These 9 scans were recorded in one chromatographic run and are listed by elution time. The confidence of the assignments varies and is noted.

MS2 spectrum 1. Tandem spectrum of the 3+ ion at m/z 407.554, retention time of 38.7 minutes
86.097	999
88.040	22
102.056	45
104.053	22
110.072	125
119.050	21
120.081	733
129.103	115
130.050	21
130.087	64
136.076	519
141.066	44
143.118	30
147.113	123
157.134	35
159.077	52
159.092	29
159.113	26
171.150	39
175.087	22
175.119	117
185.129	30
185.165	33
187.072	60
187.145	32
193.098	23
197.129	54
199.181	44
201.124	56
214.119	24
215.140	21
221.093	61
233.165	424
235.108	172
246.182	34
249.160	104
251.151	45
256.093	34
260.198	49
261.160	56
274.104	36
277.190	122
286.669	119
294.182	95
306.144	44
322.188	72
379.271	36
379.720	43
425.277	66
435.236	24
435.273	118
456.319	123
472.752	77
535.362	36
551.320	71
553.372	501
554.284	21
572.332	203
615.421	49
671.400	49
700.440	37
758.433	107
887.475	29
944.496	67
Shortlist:
1. IYGESVHLFR (low)
2. IYGESVHIFR (low)
Measured neutral mass: 1219.640 Da
What each peak is (top candidate): 175.119 y_1, 322.188 y_2, 435.273 y_3, 572.332 y_4, 286.669 y_4++, 671.400 y_5, 758.433 y_6, 379.720 y_6++, 887.475 y_7, 944.496 y_8, 472.752 y_8++, 554.284 y_9++, 435.236 y_7-H2O++, 249.160 a_2, 159.077 int. GE-CO, 187.072 int. GE, 193.098 int. YG-CO, 221.093 int. YG, 233.165 int. LF-CO, 251.151 int. HL, 256.093 int. GES-H2O, 261.160 int. LF, 274.104 int. GES, 86.097 imm. L/I, 102.056 imm. E, 110.072 imm. H, 120.081 imm. F, 136.076 imm. Y

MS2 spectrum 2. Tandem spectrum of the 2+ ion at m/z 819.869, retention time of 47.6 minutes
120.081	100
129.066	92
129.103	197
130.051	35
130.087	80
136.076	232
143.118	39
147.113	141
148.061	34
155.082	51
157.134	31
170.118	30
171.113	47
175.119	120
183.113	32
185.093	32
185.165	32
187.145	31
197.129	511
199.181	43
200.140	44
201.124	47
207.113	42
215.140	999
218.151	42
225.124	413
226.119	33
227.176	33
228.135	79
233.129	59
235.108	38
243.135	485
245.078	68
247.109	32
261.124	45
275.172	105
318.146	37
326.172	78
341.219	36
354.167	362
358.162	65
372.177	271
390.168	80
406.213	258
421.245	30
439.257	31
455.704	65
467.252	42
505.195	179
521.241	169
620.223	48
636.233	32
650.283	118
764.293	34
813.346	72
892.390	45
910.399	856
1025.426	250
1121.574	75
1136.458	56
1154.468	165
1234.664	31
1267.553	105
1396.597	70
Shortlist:
1. EIELEDPYEDMGAK (high)
Molecular formula: C70H107N15O28S
Measured neutral mass: 1637.723 Da
What each peak is: 147.113 y_1, 218.151 y_2, 275.172 y_3, 406.213 y_4, 521.241 y_5, 650.283 y_6, 813.346 y_7, 910.399 y_8, 455.704 y_8++, 1025.426 y_9, 1154.468 y_10, 1267.553 y_11, 1396.597 y_12, 243.135 b_2, 372.177 b_3, 129.103 y_1-H2O, 130.087 y_1-NH3, 200.140 y_2-H2O, 201.124 y_2-NH3, 892.390 y_8-H2O, 1136.458 y_10-H2O, 225.124 b_2-H2O, 354.167 b_3-H2O, 467.252 b_4-H2O, 215.140 a_2, 129.066 int. GA, 233.129 int. PY-CO, 245.078 int. ED, 261.124 int. PY, 358.162 int. LED, 390.168 int. PYE, 505.195 int. EDPY, 636.233 int. PYEDM, 136.076 imm. Y

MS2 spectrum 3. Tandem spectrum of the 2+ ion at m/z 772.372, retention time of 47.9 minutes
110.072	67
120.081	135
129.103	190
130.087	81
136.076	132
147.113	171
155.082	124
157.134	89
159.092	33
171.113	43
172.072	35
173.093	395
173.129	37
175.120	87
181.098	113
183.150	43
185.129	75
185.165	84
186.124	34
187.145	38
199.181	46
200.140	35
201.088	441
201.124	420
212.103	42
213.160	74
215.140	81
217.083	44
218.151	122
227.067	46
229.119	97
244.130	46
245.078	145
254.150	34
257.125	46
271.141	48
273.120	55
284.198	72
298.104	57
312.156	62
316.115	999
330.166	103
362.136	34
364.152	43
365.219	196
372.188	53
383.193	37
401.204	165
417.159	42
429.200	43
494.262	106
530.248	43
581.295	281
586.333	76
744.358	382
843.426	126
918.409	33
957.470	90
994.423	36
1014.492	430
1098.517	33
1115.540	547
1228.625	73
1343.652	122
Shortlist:
1. AEDITGNVYSEFAK (high)
Molecular formula: C68H102N16O25
Measured neutral mass: 1542.729 Da
What each peak is: 147.113 y_1, 218.151 y_2, 365.219 y_3, 494.262 y_4, 581.295 y_5, 744.358 y_6, 843.426 y_7, 957.470 y_8, 1014.492 y_9, 1115.540 y_10, 1228.625 y_11, 1343.652 y_12, 201.088 b_2, 316.115 b_3, 429.200 b_4, 530.248 b_5, 129.103 y_1-H2O, 130.087 y_1-NH3, 200.140 y_2-H2O, 201.124 y_2-NH3, 1098.517 y_10-NH3, 298.104 b_3-H2O, 173.093 a_2, 401.204 a_4, 172.072 int. GN, 187.145 int. IT-CO, 215.140 int. IT, 217.083 int. SE, 227.067 int. ED-H2O, 229.119 int. DI, 245.078 int. ED, 271.141 int. GNV, 273.120 int. TGN, 312.156 int. DIT-H2O, 330.166 int. DIT, 364.152 int. SEF, 372.188 int. TGNV, 120.081 imm. F, 136.076 imm. Y

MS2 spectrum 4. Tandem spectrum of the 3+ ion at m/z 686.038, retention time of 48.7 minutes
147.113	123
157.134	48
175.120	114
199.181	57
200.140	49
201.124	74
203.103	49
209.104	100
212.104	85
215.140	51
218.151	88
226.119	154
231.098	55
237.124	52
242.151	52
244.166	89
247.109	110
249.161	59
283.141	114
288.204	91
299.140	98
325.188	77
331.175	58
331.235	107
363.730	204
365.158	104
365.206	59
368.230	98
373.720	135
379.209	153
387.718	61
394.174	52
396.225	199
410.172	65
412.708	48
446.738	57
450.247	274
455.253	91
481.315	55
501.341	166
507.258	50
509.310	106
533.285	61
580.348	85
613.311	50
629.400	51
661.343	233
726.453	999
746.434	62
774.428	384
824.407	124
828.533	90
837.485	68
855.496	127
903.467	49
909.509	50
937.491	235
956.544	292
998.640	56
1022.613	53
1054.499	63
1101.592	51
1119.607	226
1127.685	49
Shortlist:
1. LQHAPNIYYTEPQGLLAK (high)
Molecular formula: C95H146N24O27
Measured neutral mass: 2055.092 Da
What each peak is: 147.113 y_1, 218.151 y_2, 331.235 y_3, 501.341 y_5, 629.400 y_6, 726.453 y_7, 363.730 y_7++, 855.496 y_8, 956.544 y_9, 1119.607 y_10, 242.151 b_2, 379.209 b_3, 450.247 b_4, 661.343 b_6, 331.175 b_6++, 774.428 b_7, 387.718 b_7++, 937.491 b_8, 200.140 y_2-H2O, 201.124 y_2-NH3, 837.485 y_8-H2O, 1101.592 y_10-H2O, 746.434 a_7, 203.103 int. TE-CO, 209.104 int. HA, 212.104 int. PN, 226.119 int. PQ, 231.098 int. TE, 283.141 int. APN, 325.188 int. PNI, 396.225 int. APNI, 509.310 int. PQGLL, 580.348 int. PQGLLA

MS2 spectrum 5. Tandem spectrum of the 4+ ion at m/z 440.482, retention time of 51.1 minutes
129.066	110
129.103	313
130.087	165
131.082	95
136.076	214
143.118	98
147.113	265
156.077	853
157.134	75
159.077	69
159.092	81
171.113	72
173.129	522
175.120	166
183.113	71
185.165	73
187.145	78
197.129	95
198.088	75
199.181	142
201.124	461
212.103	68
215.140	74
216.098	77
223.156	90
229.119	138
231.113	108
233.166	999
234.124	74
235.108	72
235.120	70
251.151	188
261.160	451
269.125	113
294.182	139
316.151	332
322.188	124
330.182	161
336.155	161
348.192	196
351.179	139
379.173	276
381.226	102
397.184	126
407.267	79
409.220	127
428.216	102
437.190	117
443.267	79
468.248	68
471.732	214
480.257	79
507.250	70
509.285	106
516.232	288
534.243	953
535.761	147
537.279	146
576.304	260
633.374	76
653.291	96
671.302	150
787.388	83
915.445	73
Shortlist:
1. FISLDLGASALHPSGHH (high)
Molecular formula: C79H119N23O23
Measured neutral mass: 1757.899 Da
What each peak is: 156.077 y_1, 437.190 y_4, 534.243 y_5, 671.302 y_6, 336.155 y_6++, 428.216 y_8++, 471.732 y_9++, 507.250 y_10++, 535.761 y_11++, 261.160 b_2, 348.192 b_3, 576.304 b_5, 516.232 y_5-H2O, 653.291 y_6-H2O, 330.182 b_3-H2O, 443.267 b_4-H2O, 233.166 a_2, 129.066 int. GA, 131.082 int. AS-CO, 143.118 int. LG-CO, 159.077 int. AS, 171.113 int. LG, 173.129 int. IS-CO, 183.113 int. IS-H2O, 198.088 int. GAS-H2O, 201.124 int. IS, 216.098 int. GAS, 223.156 int. LH-CO, 229.119 int. LD, 235.120 int. HP, 251.151 int. LH, 316.151 int. SLD, 322.188 int. ALH, 379.173 int. HPSG, 409.220 int. SALH

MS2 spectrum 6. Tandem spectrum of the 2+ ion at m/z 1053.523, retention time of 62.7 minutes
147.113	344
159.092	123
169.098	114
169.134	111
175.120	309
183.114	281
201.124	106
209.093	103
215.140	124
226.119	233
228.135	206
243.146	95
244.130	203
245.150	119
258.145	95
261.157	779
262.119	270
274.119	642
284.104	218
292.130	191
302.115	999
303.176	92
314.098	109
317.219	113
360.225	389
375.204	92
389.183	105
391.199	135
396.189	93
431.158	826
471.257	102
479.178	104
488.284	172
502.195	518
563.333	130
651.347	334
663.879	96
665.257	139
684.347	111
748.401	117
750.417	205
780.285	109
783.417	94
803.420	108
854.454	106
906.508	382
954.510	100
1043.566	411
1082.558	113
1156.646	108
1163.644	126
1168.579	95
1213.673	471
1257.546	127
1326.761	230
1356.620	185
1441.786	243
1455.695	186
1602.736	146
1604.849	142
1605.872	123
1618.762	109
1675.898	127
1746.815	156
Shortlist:
1. DWEAYDIGLHGVVYQVNK (high)
Molecular formula: C97H140N24O29
Measured neutral mass: 2105.031 Da
What each peak is: 147.113 y_1, 261.157 y_2, 360.225 y_3, 488.284 y_4, 651.347 y_5, 750.417 y_6, 906.508 y_8, 1043.566 y_9, 1156.646 y_10, 1213.673 y_11, 1326.761 y_12, 663.879 y_12++, 1441.786 y_13, 1604.849 y_14, 1675.898 y_15, 302.115 b_2, 431.158 b_3, 502.195 b_4, 665.257 b_5, 780.285 b_6, 1356.620 b_12, 1455.695 b_13, 1618.762 b_14, 1746.815 b_15, 243.146 y_2-H2O, 244.130 y_2-NH3, 471.257 y_4-NH3, 284.104 b_2-H2O, 274.119 a_2, 228.135 int. QV, 292.130 int. YQ, 391.199 int. VYQ, 479.178 int. EAYD, 159.092 imm. W

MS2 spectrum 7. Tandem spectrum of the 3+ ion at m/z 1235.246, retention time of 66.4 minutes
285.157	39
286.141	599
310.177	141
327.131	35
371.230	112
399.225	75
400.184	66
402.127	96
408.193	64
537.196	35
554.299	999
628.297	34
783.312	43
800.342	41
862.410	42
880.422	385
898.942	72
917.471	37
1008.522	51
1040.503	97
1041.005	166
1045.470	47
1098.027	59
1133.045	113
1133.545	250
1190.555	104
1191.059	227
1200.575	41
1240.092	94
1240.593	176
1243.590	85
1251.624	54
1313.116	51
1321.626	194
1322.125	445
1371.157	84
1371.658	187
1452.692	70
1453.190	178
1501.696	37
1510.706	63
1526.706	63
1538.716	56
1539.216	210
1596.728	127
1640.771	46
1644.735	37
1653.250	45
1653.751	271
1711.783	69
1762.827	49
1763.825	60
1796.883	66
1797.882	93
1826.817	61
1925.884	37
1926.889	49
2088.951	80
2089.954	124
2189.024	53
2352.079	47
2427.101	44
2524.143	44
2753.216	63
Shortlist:
1. DLGINDGDYVYVDANPADRPYEGWKPNDPFYK (high)
Molecular formula: C169H235N41O54
Measured neutral mass: 3702.716 Da
What each peak is: 310.177 y_2, 554.299 y_4, 880.422 y_7, 1008.522 y_8, 1251.624 y_10, 1640.771 y_13, 1796.883 y_14, 898.942 y_14++, 1040.503 y_17++, 1133.045 y_19++, 1190.555 y_20++, 1240.092 y_21++, 1321.626 y_22++, 1371.157 y_23++, 1452.692 y_24++, 1538.716 y_26++, 1653.250 y_28++, 286.141 b_3, 399.225 b_4, 628.297 b_6, 800.342 b_8, 862.410 y_7-H2O, 1526.706 y_12-NH3, 1313.116 y_22-NH3++, 1501.696 y_25-NH3++, 1644.735 y_28-NH3++, 783.312 b_8-NH3, 371.230 a_4, 285.157 int. GIN, 327.131 int. PND, 400.184 int. GIND, 402.127 int. NDGD, 408.193 int. PFY, 1041.005 y_17++ M+1, 1133.545 y_19++ M+1, 1191.059 y_20++ M+1, 1240.593 y_21++ M+1, 1322.125 y_22++ M+1, 1371.658 y_23++ M+1, 1453.190 y_24++ M+1, 1797.882 y_14 M+1

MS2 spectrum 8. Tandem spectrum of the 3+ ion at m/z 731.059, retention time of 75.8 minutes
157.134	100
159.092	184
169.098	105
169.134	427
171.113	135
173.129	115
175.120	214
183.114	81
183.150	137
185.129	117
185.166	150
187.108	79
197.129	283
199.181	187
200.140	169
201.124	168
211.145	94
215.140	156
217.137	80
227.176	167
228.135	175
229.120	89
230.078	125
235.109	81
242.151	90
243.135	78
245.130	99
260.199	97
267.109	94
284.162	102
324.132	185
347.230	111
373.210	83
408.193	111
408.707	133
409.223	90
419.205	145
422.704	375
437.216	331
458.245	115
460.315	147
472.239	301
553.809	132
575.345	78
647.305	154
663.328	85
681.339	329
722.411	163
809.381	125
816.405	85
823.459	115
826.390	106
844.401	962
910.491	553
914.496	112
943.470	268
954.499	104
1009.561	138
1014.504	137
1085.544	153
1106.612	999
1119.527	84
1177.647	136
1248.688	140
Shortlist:
1. EHGIPFYVAAPVSTFDLSIK (high)
Molecular formula: C104H155N23O29
Measured neutral mass: 2190.155 Da
What each peak is: 260.199 y_2, 347.230 y_3, 460.315 y_4, 575.345 y_5, 722.411 y_6, 823.459 y_7, 910.491 y_8, 1009.561 y_9, 1106.612 y_10, 553.809 y_10++, 1177.647 y_11, 1248.688 y_12, 267.109 b_2, 324.132 b_3, 437.216 b_4, 681.339 b_6, 844.401 b_7, 422.704 b_7++, 943.470 b_8, 472.239 b_8++, 1014.504 b_9, 1085.544 b_10, 419.205 b_4-H2O, 663.328 b_6-H2O, 826.390 b_7-H2O, 409.223 a_4, 816.405 a_7, 169.098 int. AP, 169.134 int. PV-CO, 171.113 int. GI, 173.129 int. LS-CO, 183.114 int. LS-H2O, 183.150 int. IP-CO, 187.108 int. VS, 197.129 int. PV, 201.124 int. LS, 211.145 int. IP, 229.120 int. DL, 242.151 int. VAA, 245.130 int. PF, 284.162 int. PVS, 408.193 int. PFY, 647.305 int. PVSTFD

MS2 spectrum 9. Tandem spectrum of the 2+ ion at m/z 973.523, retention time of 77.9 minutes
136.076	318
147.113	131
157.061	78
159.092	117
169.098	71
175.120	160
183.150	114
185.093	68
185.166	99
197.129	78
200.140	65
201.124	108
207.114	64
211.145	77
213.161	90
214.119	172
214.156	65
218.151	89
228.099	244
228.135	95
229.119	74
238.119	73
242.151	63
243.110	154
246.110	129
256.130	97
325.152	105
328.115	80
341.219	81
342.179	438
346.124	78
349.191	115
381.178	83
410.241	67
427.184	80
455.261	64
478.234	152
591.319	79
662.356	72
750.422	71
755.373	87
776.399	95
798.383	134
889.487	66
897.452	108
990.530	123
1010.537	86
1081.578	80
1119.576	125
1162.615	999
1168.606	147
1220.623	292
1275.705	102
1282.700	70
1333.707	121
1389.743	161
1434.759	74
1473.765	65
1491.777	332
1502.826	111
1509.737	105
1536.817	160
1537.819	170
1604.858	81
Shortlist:
1. VNQIGTLTETLNAIEMAK (high)
Molecular formula: C83H144N22O29S
Measured neutral mass: 1945.031 Da
What each peak is: 147.113 y_1, 218.151 y_2, 349.191 y_3, 478.234 y_4, 591.319 y_5, 662.356 y_6, 776.399 y_7, 889.487 y_8, 990.530 y_9, 1119.576 y_10, 1220.623 y_11, 1333.707 y_12, 1434.759 y_13, 1491.777 y_14, 1604.858 y_15, 214.119 b_2, 342.179 b_3, 455.261 b_4, 200.140 y_2-H2O, 201.124 y_2-NH3, 1473.765 y_14-H2O, 325.152 b_3-NH3

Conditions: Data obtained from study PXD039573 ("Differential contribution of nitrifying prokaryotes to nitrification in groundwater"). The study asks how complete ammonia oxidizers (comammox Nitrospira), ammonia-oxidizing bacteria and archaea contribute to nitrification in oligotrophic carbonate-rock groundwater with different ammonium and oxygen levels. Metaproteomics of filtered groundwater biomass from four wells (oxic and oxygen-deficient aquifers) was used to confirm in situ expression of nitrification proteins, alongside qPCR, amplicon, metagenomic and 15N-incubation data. Experimental condition: material: groundwater filter biomass (0.2 µm); setting: karstic carbonate rock aquifer groundwater; extract: phenol-chloroform protein extract, in-gel tryptic digest. Enzyme used for proteolysis: trypsin. The mass spectrometer used was Q Exactive HF, with HCD as the fragmentation method.